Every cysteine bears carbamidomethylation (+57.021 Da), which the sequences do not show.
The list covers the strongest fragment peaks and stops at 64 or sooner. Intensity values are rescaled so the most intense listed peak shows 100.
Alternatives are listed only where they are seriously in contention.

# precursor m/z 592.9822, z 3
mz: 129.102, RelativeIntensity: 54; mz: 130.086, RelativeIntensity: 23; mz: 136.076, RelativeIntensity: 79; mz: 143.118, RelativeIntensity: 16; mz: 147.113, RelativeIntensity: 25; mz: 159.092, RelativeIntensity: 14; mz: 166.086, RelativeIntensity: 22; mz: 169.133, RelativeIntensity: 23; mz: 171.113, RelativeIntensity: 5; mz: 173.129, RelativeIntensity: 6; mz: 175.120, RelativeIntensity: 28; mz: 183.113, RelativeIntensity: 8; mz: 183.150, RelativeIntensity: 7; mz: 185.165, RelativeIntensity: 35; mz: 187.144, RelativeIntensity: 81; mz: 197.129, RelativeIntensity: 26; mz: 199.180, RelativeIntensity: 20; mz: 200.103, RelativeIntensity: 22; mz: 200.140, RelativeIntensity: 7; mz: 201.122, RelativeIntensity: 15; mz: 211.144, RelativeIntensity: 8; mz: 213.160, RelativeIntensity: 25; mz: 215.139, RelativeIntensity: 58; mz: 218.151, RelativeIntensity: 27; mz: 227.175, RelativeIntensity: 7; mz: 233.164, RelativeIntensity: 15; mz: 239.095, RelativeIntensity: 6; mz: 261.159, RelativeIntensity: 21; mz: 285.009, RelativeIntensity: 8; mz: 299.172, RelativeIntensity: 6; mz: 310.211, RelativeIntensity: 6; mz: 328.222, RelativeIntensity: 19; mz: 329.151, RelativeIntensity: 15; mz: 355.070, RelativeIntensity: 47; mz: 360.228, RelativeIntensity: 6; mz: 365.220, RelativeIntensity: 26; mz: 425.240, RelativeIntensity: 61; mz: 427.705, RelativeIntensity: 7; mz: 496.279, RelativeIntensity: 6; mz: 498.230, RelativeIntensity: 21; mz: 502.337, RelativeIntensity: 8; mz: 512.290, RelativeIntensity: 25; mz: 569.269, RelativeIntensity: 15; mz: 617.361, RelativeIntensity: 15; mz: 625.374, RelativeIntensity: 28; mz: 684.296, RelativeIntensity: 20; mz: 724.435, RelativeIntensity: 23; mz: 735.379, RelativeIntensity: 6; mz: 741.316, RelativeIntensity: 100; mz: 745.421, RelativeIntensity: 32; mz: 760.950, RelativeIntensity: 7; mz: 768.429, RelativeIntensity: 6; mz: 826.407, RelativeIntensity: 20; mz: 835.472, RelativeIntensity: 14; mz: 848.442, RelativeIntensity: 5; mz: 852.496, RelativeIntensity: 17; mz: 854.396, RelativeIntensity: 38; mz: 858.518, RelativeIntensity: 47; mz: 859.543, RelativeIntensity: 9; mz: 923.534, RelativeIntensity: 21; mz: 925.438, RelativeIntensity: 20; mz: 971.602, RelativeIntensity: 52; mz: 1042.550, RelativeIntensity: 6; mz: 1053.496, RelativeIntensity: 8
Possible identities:
1. REPDADGLAQVLFFAK, probability 0.99
PTMs: none
Formula: C81H125N21O24
Calculated mass: 1775.9206 Da
Precursor error: +2.3 ppm
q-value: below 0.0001
From protein: YchJ-like middle NTF2-like domain-containing protein (MXAN_6515, Q1CY85)
Residues: 91-106
Protein's organism: Myxococcus xanthus
Observed mass: 1775.925 Da
Fragment annotation:
mz: 129.102, RelativeIntensity: 54, ion: y1-H2O; mz: 130.086, RelativeIntensity: 23, ion: y1-NH3; mz: 136.076, RelativeIntensity: 79, ion: unknown; mz: 143.118, RelativeIntensity: 16, ion: unknown; mz: 147.113, RelativeIntensity: 25, ion: y1; mz: 159.092, RelativeIntensity: 14, ion: unknown; mz: 166.086, RelativeIntensity: 22, ion: unknown; mz: 169.133, RelativeIntensity: 23, ion: unknown; mz: 171.113, RelativeIntensity: 5, ion: unknown; mz: 173.129, RelativeIntensity: 6, ion: unknown; mz: 175.120, RelativeIntensity: 28, ion: unknown; mz: 183.113, RelativeIntensity: 8, ion: y3 2+; mz: 183.150, RelativeIntensity: 7, ion: unknown; mz: 185.165, RelativeIntensity: 35, ion: unknown; mz: 187.144, RelativeIntensity: 81, ion: unknown; mz: 197.129, RelativeIntensity: 26, ion: unknown; mz: 199.180, RelativeIntensity: 20, ion: unknown; mz: 200.103, RelativeIntensity: 22, ion: unknown; mz: 200.140, RelativeIntensity: 7, ion: y2-H2O; mz: 201.122, RelativeIntensity: 15, ion: y2-NH3; mz: 211.144, RelativeIntensity: 8, ion: unknown; mz: 213.160, RelativeIntensity: 25, ion: unknown; mz: 215.139, RelativeIntensity: 58, ion: unknown; mz: 218.151, RelativeIntensity: 27, ion: y2; mz: 227.175, RelativeIntensity: 7, ion: unknown; mz: 233.164, RelativeIntensity: 15, ion: unknown; mz: 239.095, RelativeIntensity: 6, ion: unknown; mz: 261.159, RelativeIntensity: 21, ion: unknown; mz: 285.009, RelativeIntensity: 8, ion: unknown; mz: 299.172, RelativeIntensity: 6, ion: int(AQV); mz: 310.211, RelativeIntensity: 6, ion: unknown; mz: 328.222, RelativeIntensity: 19, ion: unknown; mz: 329.151, RelativeIntensity: 15, ion: unknown; mz: 355.070, RelativeIntensity: 47, ion: unknown; mz: 360.228, RelativeIntensity: 6, ion: int(VLF); mz: 365.220, RelativeIntensity: 26, ion: y3; mz: 425.240, RelativeIntensity: 61, ion: unknown; mz: 427.705, RelativeIntensity: 7, ion: b8 2+; mz: 496.279, RelativeIntensity: 6, ion: unknown; mz: 498.230, RelativeIntensity: 21, ion: b4; mz: 502.337, RelativeIntensity: 8, ion: unknown; mz: 512.290, RelativeIntensity: 25, ion: y4; mz: 569.269, RelativeIntensity: 15, ion: b5; mz: 617.361, RelativeIntensity: 15, ion: unknown; mz: 625.374, RelativeIntensity: 28, ion: y5; mz: 684.296, RelativeIntensity: 20, ion: b6; mz: 724.435, RelativeIntensity: 23, ion: y6; mz: 735.379, RelativeIntensity: 6, ion: unknown; mz: 741.316, RelativeIntensity: 100, ion: b7; mz: 745.421, RelativeIntensity: 32, ion: unknown; mz: 760.950, RelativeIntensity: 7, ion: unknown; mz: 768.429, RelativeIntensity: 6, ion: unknown; mz: 826.407, RelativeIntensity: 20, ion: a8; mz: 835.472, RelativeIntensity: 14, ion: y7-NH3; mz: 848.442, RelativeIntensity: 5, ion: unknown; mz: 852.496, RelativeIntensity: 17, ion: y7; mz: 854.396, RelativeIntensity: 38, ion: b8; mz: 858.518, RelativeIntensity: 47, ion: unknown; mz: 859.543, RelativeIntensity: 9, ion: unknown; mz: 923.534, RelativeIntensity: 21, ion: y8; mz: 925.438, RelativeIntensity: 20, ion: b9; mz: 971.602, RelativeIntensity: 52, ion: unknown; mz: 1042.550, RelativeIntensity: 6, ion: unknown; mz: 1053.496, RelativeIntensity: 8, ion: b10
Probable co-eluting peptide: TLLLQDILTR [z=2] - y1 = 175.12, b2 = 215.14, b3 = 328.22, y4 = 502.34, y5 = 617.36, y6 = 745.42

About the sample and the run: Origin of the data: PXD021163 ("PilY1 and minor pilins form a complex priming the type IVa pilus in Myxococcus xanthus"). Source organism: Myxococcus xanthus DK 1622. Experimental condition: strain: DK1622 derivative. enzyme=trypsin. Instrument | Q Exactive.